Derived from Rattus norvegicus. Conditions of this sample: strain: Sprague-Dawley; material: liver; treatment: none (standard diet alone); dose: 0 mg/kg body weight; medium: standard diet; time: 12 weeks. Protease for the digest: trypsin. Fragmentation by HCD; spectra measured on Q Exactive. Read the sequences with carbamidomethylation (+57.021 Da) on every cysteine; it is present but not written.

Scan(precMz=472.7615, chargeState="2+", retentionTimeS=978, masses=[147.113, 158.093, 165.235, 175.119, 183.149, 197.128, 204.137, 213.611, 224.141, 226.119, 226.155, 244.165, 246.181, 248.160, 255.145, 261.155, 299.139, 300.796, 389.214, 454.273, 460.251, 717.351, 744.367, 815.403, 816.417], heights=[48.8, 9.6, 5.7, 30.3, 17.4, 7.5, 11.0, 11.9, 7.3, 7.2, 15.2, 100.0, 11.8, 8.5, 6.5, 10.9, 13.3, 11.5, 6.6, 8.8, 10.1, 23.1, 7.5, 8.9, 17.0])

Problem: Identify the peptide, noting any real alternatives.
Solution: KVDAAAGQGK 0.99

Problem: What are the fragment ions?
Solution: y1 at 147.113, y2 at 204.137, y4 at 389.214, y5 at 460.251, y8 at 717.351, y9 at 816.417

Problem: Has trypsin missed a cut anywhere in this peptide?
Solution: The missed-cleavage count is 1, with no cut after K1.